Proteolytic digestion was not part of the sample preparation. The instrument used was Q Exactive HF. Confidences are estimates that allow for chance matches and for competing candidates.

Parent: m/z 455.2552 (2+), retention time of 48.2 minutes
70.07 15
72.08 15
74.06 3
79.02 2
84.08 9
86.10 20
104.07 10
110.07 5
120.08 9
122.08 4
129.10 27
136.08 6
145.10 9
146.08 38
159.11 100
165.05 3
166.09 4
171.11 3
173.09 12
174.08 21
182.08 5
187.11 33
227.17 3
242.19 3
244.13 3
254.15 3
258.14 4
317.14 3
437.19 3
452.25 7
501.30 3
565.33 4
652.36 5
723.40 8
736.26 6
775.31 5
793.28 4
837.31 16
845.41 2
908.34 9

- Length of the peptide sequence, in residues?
  Its length is 9 residues.

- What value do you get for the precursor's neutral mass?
  In daltons, 908.496, from (m/z − 1.00728) × 2.

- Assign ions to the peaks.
  159.11 (a2), 187.11 (b2), 86.10 (L/I immonium), 72.08 (V immonium), 84.08 (K-NH3 immonium), 120.08 (F immonium), 723.40 (y7), 452.25 (y4), 652.36 (y6), 258.14 (b3), 565.33 (y5), 166.09 (y1), 242.19 (int. IK), 74.06 (T immonium), 171.11 (int. VA)

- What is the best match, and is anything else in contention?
  SVASIKTGF, 0.99